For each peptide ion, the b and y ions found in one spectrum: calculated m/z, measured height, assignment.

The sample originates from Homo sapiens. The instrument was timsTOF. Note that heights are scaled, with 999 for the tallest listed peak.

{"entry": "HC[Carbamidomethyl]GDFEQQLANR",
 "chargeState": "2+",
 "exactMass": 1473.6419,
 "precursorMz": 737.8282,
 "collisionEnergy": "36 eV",
 "peaks": {"298.097": [599, "b(2)"], "355.118": [999, "b(3)"], "360.199": [790, "y(3)"], "470.145": [608, "b(4)"], "617.214": [463, "b(5)"], "729.400": [818, "y(6)"], "746.256": [254, "b(6)"], "1177.560": [191, "y(10)"], "1337.590": [381, "y(11)"]}}

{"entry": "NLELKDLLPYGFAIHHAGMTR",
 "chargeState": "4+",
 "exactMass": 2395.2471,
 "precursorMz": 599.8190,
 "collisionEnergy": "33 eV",
 "peaks": {"336.666": [486, "y(6)^2+"], "357.177": [232, "b(3)"], "357.195": [470, "b(6)^2+"], "405.195": [729, "y(7)^2+"], "461.737": [416, "y(8)^2+"], "464.229": [535, "y(4)"], "470.261": [362, "b(4)"], "535.266": [437, "y(5)"], "599.301": [999, "y(11)^2+"], "600.337": [486, "b(10)^2+"], "672.325": [227, "y(6)"], "680.833": [567, "y(12)^2+"], "713.383": [470, "b(6)"], "729.359": [799, "y(13)^2+"], "785.901": [427, "y(14)^2+"], "809.384": [832, "y(7)"], "826.467": [502, "b(7)"], "842.443": [464, "y(15)^2+"], "922.468": [124, "y(8)"], "939.551": [302, "b(8)"], "993.505": [286, "y(9)"], "1141.609": [113, "y(20)^2+"], "1197.595": [281, "y(11)"]}}

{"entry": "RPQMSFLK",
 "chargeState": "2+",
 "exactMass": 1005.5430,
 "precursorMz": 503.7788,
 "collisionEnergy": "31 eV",
 "peaks": {"254.161": [580, "b(2)"], "382.220": [999, "b(3)"], "407.265": [354, "y(3)"], "513.260": [290, "b(4)"], "600.292": [677, "b(5)"], "747.361": [919, "b(6)"], "753.396": [564, "y(6)"], "860.445": [580, "b(7)"]}}

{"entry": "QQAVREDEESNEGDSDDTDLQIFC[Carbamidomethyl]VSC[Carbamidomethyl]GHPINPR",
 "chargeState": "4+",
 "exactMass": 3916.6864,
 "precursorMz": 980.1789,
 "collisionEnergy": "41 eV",
 "peaks": {"499.299": [210, "y(4)"], "596.352": [490, "y(5)"], "722.335": [749, "y(12)^2+"], "790.432": [599, "y(7)"], "794.330": [440, "b(14)^2+"], "950.463": [999, "y(8)"], "1037.495": [320, "y(9)"], "1122.512": [709, "y(19)^2+"]}}

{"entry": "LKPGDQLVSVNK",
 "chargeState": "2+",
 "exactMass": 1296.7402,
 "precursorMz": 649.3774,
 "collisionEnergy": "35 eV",
 "peaks": {"242.186": [938, "b(2)"], "360.224": [721, "y(3)"], "447.256": [756, "y(4)"], "546.325": [747, "y(5)"], "659.409": [712, "y(6)"], "752.430": [530, "b(7)"], "851.499": [521, "b(8)"], "959.516": [434, "y(9)"], "1037.599": [356, "b(10)"], "1056.568": [999, "y(10)"]}}

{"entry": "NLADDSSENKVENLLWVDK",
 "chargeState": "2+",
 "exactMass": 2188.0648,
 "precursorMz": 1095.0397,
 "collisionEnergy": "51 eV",
 "peaks": {"529.225": [442, "b(5)"], "547.287": [852, "y(4)"], "616.257": [590, "b(6)"], "660.372": [999, "y(5)"], "773.456": [590, "y(6)"], "887.499": [410, "y(7)"], "1016.541": [884, "y(8)"], "1115.609": [377, "y(9)"], "1486.790": [180, "y(12)"], "1529.708": [360, "b(14)"]}}

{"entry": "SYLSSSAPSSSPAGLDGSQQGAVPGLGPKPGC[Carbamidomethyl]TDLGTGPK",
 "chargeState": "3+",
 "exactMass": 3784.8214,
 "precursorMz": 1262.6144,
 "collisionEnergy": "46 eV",
 "peaks": {"451.219": [335, "b(4)"], "687.367": [335, "y(7)"], "696.320": [999, "b(7)"], "777.901": [145, "y(16)^2+"], "826.427": [322, "y(17)^2+"], "875.961": [776, "y(18)^2+"], "967.437": [204, "b(10)"], "1279.580": [59, "b(14)"], "1392.664": [125, "b(15)"], "1545.762": [447, "y(33)^2+"]}}

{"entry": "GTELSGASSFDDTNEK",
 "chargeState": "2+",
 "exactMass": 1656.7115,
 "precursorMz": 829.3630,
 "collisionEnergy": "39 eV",
 "peaks": {"276.155": [289, "y(2)"], "488.235": [999, "b(5)"], "491.246": [577, "y(4)"], "545.257": [699, "b(6)"], "616.294": [833, "b(7)"], "721.300": [422, "y(6)"], "868.368": [644, "y(7)"], "955.400": [555, "y(8)"], "1042.432": [655, "y(9)"], "1113.469": [422, "y(10)"], "1170.491": [266, "y(11)"], "1257.523": [466, "y(12)"]}}

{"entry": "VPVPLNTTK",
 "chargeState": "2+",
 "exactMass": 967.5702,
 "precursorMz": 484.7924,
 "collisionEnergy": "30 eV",
 "peaks": {"463.251": [360, "y(4)"], "576.335": [893, "y(5)"], "673.388": [813, "y(6)"], "772.456": [853, "y(7)"], "822.472": [240, "b(8)"], "869.509": [999, "y(8)"]}}

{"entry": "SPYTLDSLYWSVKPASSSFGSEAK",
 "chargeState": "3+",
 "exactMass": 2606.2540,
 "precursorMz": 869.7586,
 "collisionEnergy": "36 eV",
 "peaks": {"348.155": [392, "b(3)"], "449.203": [385, "b(4)"], "450.209": [78, "y(9)^2+"], "562.287": [999, "b(5)"], "598.301": [385, "y(12)^2+"], "638.314": [328, "y(6)"], "647.836": [478, "y(13)^2+"], "677.314": [378, "b(6)"], "725.346": [535, "y(7)"], "764.346": [649, "b(7)"], "784.391": [407, "y(15)^2+"], "812.378": [392, "y(8)"], "865.923": [571, "y(16)^2+"], "877.430": [285, "b(8)"], "899.411": [578, "y(9)"], "922.465": [521, "y(17)^2+"], "970.448": [350, "y(10)"], "1023.494": [549, "y(19)^2+"], "1067.500": [628, "y(11)"], "1080.036": [799, "y(20)^2+"], "1130.560": [457, "y(21)^2+"], "1131.042": [478, "b(21)^2+"], "1195.595": [193, "y(12)"], "1212.092": [585, "y(22)^2+"], "1226.573": [271, "b(10)"], "1381.696": [321, "y(14)"], "1412.673": [328, "b(12)"]}}